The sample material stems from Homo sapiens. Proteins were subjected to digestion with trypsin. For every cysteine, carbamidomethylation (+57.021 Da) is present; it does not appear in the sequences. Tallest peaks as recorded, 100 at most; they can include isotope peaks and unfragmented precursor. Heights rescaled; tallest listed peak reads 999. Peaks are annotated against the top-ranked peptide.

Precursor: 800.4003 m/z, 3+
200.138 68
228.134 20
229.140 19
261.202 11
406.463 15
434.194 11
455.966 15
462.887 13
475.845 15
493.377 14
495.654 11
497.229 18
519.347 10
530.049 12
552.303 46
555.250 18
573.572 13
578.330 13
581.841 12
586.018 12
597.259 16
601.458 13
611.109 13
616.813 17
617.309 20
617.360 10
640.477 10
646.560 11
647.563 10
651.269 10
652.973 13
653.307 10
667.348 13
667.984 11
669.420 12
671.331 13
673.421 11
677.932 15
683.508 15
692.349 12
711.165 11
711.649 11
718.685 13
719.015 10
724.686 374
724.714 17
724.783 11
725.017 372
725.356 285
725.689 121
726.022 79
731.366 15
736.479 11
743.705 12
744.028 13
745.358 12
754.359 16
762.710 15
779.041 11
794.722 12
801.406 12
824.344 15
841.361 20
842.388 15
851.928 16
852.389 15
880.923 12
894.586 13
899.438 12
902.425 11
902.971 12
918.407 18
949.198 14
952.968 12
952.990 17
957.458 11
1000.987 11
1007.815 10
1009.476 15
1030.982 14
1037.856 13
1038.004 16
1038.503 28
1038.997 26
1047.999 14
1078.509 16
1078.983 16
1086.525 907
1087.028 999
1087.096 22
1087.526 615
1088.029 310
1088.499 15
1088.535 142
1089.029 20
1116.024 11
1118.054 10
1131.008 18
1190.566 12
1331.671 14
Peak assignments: nothing assigned
Leading candidate: not identified
Neutral mass: 2398.179 Da